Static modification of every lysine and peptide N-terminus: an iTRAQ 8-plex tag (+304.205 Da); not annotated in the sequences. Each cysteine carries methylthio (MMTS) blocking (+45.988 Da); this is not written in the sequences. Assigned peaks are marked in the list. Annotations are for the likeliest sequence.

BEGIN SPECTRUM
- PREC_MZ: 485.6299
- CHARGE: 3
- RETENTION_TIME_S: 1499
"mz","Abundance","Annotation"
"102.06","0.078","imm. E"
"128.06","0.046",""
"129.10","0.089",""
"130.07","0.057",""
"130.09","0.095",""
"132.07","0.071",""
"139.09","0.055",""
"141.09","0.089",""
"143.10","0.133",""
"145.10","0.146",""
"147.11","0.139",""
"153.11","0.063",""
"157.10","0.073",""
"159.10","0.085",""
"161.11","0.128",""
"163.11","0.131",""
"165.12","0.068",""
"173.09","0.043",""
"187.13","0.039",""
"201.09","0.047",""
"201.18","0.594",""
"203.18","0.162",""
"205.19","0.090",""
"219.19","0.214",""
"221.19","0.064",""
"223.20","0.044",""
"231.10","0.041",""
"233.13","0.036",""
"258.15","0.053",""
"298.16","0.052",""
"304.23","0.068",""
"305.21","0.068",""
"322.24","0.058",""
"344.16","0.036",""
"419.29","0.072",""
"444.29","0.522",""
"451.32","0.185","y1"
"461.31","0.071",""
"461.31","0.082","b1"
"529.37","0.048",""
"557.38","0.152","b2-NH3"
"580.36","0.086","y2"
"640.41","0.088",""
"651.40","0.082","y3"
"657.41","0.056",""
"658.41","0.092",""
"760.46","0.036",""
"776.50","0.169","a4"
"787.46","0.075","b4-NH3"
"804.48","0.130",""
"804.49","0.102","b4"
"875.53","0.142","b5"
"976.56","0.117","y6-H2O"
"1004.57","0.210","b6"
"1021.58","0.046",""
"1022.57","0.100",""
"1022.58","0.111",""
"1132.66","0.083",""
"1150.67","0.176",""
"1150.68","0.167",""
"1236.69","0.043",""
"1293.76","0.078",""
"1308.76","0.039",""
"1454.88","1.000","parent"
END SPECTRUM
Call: RITEAEK
Confidence in the match: 0.99
Chemical formula: C49[13C]14H111N17[15N]2O19 | Precursor error: -2.4 ppm | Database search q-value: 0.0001 | Taxon: Homo sapiens

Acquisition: Species sampled: Homo sapiens. Recorded for this sample: strain: Calu-3; material: cells. Proteins were proteolysed with trypsin. The spectra were recorded on TripleTOF 5600.